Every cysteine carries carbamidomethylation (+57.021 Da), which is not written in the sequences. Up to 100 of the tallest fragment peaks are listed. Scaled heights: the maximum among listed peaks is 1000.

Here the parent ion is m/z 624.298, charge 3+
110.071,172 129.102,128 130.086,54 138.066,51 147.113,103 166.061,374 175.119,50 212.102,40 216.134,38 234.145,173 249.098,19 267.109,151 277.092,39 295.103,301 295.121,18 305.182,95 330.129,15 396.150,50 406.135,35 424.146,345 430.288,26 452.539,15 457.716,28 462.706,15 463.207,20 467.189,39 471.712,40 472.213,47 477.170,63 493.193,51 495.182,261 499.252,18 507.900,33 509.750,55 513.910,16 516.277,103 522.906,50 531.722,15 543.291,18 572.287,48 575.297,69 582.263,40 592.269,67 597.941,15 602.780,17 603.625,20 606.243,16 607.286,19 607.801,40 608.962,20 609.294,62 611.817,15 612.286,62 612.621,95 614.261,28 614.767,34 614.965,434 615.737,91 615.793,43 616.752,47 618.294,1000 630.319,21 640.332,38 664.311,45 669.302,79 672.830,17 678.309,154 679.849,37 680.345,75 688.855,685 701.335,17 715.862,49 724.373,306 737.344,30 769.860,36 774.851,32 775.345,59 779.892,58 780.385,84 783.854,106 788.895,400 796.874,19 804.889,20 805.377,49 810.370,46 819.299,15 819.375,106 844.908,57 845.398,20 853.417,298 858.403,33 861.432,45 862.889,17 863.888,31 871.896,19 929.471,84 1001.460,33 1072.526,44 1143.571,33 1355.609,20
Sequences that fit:
* (+27.99)-HEEAPGHRPTTNPNASK (likely, 80%)
Neutral mass: 1869.872 Da
Peaks accounted for: y1 at 147.113 | y2 at 234.145 | y3 at 305.182 | y5 at 516.277 | y6 at 630.319 | y9 at 929.471 | y10 2+ at 543.291 | y11 2+ at 611.817 | y12 2+ at 640.332 | y13 2+ at 688.855 | y14 2+ at 724.373 | y15 2+ at 788.895 | y16 2+ at 853.417 | b1 at 166.061 | b2 at 295.103 | b3 at 424.146 | b4 at 495.182 | b8 2+ at 471.712 | b12 at 1355.609 | b12 2+ at 678.309 | b14 2+ at 783.854 | b15 2+ at 819.375 | b16 2+ at 862.889 | y1-H2O at 129.102 | y1-NH3 at 130.086 | y2-H2O at 216.134 | y5-NH3 at 499.252 | y13-H2O 2+ at 679.849 | y13-NH3 2+ at 680.345 | y14-NH3 2+ at 715.862 | y15-H2O 2+ at 779.892 | y15-NH3 2+ at 780.385 | y16-NH3 2+ at 844.908 | b2-H2O at 277.092 | b3-H2O at 406.135 | b4-H2O at 477.170 | b8-H2O 2+ at 462.706 | b11-H2O 2+ at 612.286 | b12-H2O 2+ at 669.302 | b14-H2O 2+ at 774.851 | b14-NH3 2+ at 775.345 | b15-H2O 2+ at 810.370 | a1 at 138.066 | a2 at 267.109 | a3 at 396.150 | a4 at 467.189 | p-H2O 3+ at 618.294 | int NP at 212.102 | int EEA at 330.129 | Imm-H at 110.071 | b8 2+ iso1 at 472.213

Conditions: Source organism: Homo sapiens. Recorded for this sample: material: laser-microdissected glomeruli from FFPE kidney allograft biopsy. Protease for the digest: trypsin. The mass spectrometer was Orbitrap Fusion Lumos.